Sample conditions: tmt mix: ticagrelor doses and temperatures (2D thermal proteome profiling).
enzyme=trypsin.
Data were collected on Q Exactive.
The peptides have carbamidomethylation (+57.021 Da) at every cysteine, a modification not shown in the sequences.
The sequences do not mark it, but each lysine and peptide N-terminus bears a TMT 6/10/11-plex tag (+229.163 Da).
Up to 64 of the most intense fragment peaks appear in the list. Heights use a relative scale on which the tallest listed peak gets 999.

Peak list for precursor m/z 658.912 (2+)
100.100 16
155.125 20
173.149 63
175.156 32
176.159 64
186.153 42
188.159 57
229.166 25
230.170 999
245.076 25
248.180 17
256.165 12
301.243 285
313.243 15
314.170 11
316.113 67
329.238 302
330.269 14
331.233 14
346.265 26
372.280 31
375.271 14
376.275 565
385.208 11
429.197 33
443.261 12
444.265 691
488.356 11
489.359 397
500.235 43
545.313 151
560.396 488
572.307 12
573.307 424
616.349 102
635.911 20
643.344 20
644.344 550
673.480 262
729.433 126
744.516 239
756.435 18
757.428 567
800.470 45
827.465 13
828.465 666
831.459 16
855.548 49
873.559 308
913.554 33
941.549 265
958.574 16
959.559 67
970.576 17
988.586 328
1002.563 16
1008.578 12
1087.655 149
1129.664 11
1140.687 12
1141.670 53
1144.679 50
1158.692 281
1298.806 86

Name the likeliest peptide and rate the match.
VDEALALK [high]

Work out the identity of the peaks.
376.275 y1 | 489.359 y2 | 560.396 y3 | 673.480 y4 | 744.516 y5 | 873.559 y6 | 988.586 y7 | 329.238 b1 | 444.265 b2 | 573.307 b3 | 644.344 b4 | 757.428 b5 | 828.465 b6 | 941.549 b7 | 855.548 y6-H2O | 970.576 y7-H2O | 301.243 a1 | 545.313 a3 | 616.349 a4 | 729.433 a5 | 800.470 a6 | 913.554 a7 | 245.076 internal DE | 256.165 internal ALA | 314.170 internal EAL | 316.113 internal DEA | 385.208 internal EALA | 429.197 internal DEAL | 230.170 intact tag

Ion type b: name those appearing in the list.
b1, b2, b3, b4, b5, b6 and b7.

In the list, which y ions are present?
y1, y2, y3, y4, y5, y6 and y7.

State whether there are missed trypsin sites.
None.

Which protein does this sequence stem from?
Small ribosomal subunit protein bS16 (rpsP, P66439), residues 52 to 59.